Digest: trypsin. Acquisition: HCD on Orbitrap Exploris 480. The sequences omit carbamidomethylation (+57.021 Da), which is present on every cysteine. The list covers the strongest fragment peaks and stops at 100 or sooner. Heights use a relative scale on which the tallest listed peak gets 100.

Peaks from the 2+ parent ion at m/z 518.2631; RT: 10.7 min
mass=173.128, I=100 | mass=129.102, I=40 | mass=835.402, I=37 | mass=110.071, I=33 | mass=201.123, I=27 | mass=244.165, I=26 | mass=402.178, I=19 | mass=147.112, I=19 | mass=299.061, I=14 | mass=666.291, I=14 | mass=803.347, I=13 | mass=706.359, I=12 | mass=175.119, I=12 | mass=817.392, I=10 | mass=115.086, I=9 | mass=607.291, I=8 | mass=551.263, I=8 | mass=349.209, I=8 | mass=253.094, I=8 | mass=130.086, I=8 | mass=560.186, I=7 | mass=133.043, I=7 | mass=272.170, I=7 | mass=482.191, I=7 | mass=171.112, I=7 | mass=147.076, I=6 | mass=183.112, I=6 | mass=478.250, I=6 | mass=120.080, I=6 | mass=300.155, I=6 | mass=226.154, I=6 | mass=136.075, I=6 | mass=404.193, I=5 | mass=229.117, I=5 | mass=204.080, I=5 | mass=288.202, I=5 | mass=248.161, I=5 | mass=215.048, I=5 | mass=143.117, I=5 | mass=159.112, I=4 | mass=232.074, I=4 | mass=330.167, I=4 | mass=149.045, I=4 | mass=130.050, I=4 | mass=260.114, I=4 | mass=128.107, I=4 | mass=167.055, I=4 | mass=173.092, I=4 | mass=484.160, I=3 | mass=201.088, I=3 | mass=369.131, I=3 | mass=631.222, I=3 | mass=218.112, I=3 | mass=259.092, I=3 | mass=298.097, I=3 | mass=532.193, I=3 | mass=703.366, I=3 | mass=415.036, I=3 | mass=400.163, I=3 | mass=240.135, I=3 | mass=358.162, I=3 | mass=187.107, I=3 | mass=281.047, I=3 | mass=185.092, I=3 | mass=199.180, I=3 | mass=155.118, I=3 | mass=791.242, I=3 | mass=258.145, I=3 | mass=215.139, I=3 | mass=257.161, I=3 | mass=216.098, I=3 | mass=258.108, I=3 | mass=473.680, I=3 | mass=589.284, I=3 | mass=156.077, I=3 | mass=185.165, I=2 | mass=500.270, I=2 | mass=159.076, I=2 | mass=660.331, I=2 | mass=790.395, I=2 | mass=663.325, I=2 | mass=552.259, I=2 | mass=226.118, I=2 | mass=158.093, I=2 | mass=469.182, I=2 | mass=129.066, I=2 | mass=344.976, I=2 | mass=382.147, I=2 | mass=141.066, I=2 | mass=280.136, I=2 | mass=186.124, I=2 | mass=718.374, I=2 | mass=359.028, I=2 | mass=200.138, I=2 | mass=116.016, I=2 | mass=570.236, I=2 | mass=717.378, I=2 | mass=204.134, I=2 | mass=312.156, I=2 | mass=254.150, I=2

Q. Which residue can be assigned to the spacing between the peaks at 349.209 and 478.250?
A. The two peaks differ by 129.041; this matches glutamate (E), residue mass 129.043.

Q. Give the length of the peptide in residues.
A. It contains 9 residues.

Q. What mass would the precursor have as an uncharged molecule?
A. It is 1034.512 Da, since (m/z − 1.00728) × 2 gives that value.

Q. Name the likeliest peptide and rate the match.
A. TVEVEETTK
Confidence: 99%
Next best: n/a

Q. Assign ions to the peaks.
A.
- 129.102: y1-H2O+
- 130.086: y1-NH3+
- 147.112: y1+
- 173.128: a2+
- 183.112: b2-H2O+
- 201.123: b2+
- 248.161: y2+
- 312.156: b3-H2O+
- 330.167: b3+
- 349.209: y3+
- 358.162: internal EVE
- 478.250: y4+
- 589.284: y5-H2O+
- 607.291: y5+
- 706.359: y6+
- 817.392: y7-H2O+
- 835.402: y7+

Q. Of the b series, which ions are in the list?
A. b2 and b3.

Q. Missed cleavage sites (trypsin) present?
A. Zero missed sites.

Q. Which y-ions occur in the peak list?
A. y1, y2, y3, y4, y5, y6 and y7.

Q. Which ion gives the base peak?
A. The peak at m/z 173.128 is assigned to a2+, which represents the first 2 residues (TV), charge 1+, minus CO.